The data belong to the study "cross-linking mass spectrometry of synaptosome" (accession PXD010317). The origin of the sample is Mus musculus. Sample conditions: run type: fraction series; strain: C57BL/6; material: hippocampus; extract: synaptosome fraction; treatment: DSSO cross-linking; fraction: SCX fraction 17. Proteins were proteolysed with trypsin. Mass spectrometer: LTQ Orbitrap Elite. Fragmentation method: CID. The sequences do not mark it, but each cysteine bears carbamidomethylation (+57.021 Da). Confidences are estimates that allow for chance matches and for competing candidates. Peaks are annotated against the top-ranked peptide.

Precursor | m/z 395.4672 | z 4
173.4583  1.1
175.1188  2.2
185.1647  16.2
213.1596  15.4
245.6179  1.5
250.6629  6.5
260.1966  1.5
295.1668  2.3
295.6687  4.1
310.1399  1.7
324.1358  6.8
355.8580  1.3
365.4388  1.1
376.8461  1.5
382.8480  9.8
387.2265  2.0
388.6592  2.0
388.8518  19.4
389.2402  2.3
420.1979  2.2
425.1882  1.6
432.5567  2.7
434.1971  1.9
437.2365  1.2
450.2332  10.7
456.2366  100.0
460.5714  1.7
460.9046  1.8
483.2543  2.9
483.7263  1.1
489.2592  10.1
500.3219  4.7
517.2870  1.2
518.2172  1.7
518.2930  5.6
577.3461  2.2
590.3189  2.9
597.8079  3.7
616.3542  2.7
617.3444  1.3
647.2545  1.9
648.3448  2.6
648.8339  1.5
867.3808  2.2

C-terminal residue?
Residue: lysine (K).

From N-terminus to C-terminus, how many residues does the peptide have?
15 residues in total.

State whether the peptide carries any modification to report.
Negative.

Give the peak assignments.
y5 500.3219
y5 2+ 250.6629
y10 3+ 355.8580
y11 2+ +E 597.8079
y12 3+ +T 432.5567
y13 3+ +A 456.2366
y14 3+ +V 489.2592
b2 +IV 213.1596
b9 2+ 483.7263
a2 185.1647

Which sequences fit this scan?
IVATEDHEALPGAKK, 99%

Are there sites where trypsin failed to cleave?
missed=1; after K14.

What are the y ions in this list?
y5, y10, y11, y12, y13 and y14.

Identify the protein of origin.
N-acetylaspartate synthetase (Nat8l, Q3UGX3), residues 14 to 28.

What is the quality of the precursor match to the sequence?
Against the calculated m/z of 395.4676, the error is -1.0 ppm.